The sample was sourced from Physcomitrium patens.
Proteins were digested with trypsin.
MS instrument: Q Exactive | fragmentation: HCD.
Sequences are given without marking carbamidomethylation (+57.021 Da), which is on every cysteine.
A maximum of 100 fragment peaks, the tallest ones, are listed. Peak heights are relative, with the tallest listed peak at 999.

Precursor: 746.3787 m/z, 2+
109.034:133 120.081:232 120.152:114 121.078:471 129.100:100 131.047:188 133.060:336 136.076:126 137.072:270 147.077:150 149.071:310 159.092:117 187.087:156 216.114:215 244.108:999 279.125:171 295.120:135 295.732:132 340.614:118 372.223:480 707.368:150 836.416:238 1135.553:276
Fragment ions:
| m/z | ion |
|---|---|
| 372.223 | y_4 |
| 707.368 | y_7 |
| 836.416 | y_8 |
| 1135.553 | y_11 |
| 244.108 | b_2 |
| 129.100 | y_1-H2O |
| 216.114 | a_2 |
| 120.081 | immonium F |
| 159.092 | immonium W |
Suggested sequence: GWIADIESFTPGAK
ID confidence: very likely, 90%
Formula: C69H102N16O21; Calculated monoisotopic mass: 1490.7405 Da; Source protein: Peroxiredoxin (PHYPA_025399, A9S0X9); Location: 79-92; Observed mass: 1490.743 Da; Residues whose order the peaks leave open: G1-W2, A4-I6, S8-T10, P11-K14